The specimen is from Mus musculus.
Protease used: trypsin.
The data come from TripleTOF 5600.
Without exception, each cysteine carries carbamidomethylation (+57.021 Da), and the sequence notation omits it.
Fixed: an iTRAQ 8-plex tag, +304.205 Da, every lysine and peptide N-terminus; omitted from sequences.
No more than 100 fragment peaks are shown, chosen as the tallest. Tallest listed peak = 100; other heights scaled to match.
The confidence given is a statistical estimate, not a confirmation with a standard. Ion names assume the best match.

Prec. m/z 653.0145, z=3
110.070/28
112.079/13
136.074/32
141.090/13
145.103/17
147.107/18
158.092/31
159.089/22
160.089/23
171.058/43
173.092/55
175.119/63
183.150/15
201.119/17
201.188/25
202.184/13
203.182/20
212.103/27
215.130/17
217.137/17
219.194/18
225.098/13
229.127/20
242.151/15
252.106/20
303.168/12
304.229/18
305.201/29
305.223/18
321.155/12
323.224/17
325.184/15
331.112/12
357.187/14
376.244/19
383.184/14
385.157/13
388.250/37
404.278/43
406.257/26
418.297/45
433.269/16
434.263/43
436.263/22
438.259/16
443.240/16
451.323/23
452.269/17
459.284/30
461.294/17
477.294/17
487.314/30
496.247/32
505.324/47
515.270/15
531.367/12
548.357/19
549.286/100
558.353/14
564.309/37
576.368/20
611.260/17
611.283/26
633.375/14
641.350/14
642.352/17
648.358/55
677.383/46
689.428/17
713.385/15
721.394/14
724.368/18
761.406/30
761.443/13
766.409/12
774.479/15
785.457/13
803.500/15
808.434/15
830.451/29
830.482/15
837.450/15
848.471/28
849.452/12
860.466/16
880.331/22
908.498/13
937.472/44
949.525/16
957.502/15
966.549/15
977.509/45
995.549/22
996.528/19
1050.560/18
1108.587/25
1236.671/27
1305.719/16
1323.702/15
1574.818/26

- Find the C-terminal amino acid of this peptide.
  P, that is, proline.

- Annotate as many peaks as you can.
  y2 at 173.092; b1 at 434.263; b2 at 549.286; b3 at 648.358; b4 at 761.443; b5 at 848.471; b6 at 995.549; b8 at 1236.671; b9 at 1323.702; b11 at 1574.818; b5-H2O at 830.451; b6-H2O at 977.509; b9-H2O at 1305.719; a1 at 406.257; immonium H at 110.070

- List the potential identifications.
  EDVLSFIQSHNPLGP
Match confidence: confident, 99%

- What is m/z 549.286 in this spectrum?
  The ion b2 gives the peak at m/z 549.286; it corresponds to the first 2 residues (ED), charge 1+.

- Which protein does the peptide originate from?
  Cap-specific mRNA (nucleoside-2'-O-)-methyltransferase 1 (Cmtr1, Q9DBC3), residues 823 to 837.

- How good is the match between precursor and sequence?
  Calculated m/z 653.0159 implies an error of -2.2 ppm.